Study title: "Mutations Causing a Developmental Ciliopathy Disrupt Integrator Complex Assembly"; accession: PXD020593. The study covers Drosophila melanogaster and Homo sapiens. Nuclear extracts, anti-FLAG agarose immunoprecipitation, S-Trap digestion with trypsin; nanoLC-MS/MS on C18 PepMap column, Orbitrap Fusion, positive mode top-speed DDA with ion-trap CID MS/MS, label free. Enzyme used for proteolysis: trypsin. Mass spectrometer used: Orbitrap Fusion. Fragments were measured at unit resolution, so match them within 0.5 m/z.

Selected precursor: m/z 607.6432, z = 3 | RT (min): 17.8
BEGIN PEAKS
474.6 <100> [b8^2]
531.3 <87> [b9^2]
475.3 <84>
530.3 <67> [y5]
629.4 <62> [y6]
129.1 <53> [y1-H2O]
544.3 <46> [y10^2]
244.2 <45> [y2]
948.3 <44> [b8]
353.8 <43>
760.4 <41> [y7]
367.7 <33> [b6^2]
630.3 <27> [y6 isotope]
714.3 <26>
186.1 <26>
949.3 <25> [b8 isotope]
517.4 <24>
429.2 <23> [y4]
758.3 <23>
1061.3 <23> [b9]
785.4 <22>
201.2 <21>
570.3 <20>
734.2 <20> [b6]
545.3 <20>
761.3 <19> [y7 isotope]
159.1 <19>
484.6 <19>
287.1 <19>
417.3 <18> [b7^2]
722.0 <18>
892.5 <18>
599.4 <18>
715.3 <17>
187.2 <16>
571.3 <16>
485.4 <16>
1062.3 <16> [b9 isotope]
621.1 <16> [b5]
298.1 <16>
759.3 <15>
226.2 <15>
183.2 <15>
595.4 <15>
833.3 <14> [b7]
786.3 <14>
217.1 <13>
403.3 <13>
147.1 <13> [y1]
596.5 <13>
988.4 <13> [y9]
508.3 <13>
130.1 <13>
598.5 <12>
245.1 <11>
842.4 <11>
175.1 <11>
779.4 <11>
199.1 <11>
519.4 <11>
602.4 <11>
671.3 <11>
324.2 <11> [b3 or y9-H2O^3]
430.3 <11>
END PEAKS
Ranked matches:
1. DAHHC[+57.0215]LVDLMVTGKPK | 0.99
Molecular formula: C78H129N23O23S2
Explained intensity: 52%
Protein: Eukaryotic translation initiation factor 3 subunit C (eIF3c, A1ZAX1)
Residues: 594-609
Order taken from the database: D1-C5, G13-K14